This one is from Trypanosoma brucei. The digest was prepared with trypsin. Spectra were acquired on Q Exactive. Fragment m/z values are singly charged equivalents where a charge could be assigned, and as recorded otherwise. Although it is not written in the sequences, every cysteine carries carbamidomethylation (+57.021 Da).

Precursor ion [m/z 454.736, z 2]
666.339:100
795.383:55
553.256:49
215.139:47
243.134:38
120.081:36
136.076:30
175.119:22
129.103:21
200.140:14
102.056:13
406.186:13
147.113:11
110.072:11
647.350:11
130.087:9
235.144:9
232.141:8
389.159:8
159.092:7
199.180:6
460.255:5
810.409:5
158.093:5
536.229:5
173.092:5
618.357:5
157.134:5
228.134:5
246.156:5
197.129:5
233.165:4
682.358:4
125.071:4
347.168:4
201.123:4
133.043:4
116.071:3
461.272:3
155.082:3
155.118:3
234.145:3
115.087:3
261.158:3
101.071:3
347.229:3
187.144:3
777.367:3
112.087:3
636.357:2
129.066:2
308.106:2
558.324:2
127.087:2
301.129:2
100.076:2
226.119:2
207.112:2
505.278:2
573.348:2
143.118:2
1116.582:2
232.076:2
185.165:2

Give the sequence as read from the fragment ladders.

The precursor ion at m/z 454.736 carries charge 2+, so its neutral mass is 907.457 Da.

y fragments, read from the C-terminus, starting with one water and one proton (19.018):
y1 175.119: +156.101 = R
y2 246.156: +71.037 = A
y3 406.186: +160.030 = C(+57.02)
y4 553.256: +147.070 = F
y5 666.339: +113.083 = L/I
y6 795.383: +129.044 = E
Last y -> MH+ (whole peptide): 113.08 = L/I

The peptide in the match is IEIFCAR, at 907.459 Da by calculation. Note that the steps do not separate L from I.

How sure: 0.99
Peak identities:
175.119  y(1)
246.156  y(2)
406.186  y(3)
553.256  y(4)
666.339  y(5)
795.383  y(6)
243.134  b(2)
158.093  y(1)-NH3
389.159  y(3)-NH3
536.229  y(4)-NH3
777.367  y(6)-H2O
215.139  a(2)
232.076  CA internal
233.165  IF-CO internal
261.158  IF internal
308.106  FC internal
102.056  imm(E)
112.087  imm(R-NH3)
120.081  imm(F)
133.043  imm(C(cam))